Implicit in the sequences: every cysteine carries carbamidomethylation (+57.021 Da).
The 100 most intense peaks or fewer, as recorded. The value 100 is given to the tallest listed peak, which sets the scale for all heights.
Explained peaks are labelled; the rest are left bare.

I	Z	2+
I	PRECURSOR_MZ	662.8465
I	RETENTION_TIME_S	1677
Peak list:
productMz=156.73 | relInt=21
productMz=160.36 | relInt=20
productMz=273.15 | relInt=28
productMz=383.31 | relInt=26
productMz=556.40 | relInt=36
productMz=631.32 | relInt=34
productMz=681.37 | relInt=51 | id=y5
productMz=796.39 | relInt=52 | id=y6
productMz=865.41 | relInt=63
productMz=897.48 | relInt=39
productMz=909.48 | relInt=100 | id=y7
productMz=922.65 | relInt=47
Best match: STGGILDQSYKR [strong, 90%]
Mods: none
Monoisotopic mass: 1323.6783 Da
Mass error: +0.1 ppm
Backbone bonds with an ion: 3 of 11
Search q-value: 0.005
Neutral mass: 1323.678 Da

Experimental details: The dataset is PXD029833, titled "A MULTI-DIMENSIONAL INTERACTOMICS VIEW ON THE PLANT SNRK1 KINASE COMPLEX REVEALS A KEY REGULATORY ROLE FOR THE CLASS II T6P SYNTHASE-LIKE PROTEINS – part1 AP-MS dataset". Species sampled: Arabidopsis thaliana. Digestion was done with trypsin.